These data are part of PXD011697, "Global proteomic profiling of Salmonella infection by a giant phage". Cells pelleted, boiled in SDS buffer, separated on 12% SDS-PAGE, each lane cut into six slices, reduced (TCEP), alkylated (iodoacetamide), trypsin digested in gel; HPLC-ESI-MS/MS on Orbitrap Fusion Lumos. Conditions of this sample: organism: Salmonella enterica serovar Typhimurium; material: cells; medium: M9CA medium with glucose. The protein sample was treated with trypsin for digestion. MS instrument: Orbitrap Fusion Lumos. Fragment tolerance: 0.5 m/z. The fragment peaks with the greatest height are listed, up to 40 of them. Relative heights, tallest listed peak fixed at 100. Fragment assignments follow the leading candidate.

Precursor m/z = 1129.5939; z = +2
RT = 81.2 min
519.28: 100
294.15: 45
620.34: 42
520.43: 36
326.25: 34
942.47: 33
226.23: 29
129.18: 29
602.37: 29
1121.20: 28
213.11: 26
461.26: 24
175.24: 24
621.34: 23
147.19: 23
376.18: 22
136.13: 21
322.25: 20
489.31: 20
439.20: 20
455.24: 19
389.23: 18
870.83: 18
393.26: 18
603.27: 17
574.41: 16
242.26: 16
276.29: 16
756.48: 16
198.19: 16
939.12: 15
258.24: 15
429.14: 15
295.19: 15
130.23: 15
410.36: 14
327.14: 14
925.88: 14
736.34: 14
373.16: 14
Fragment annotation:
129.18	y1-H2O
147.19	y1
276.29	y2-H2O
294.15	y2
376.18	b3
461.26	a4
489.31	b4
519.28	y4
520.43	y4 M+1
574.41	a5
602.37	b5
620.34	y5
942.47	y17++
Rank 1: YPDLLVGVRPNGLEDTPQFK (90%)
PTMs: none | Chemical formula: C103H160N26O31 | Bonds covered: 7 of 19 | Measured neutral mass: 2257.173 Da | Residues the ladder does not order: Y1-D3, V6-D15, P17-Q18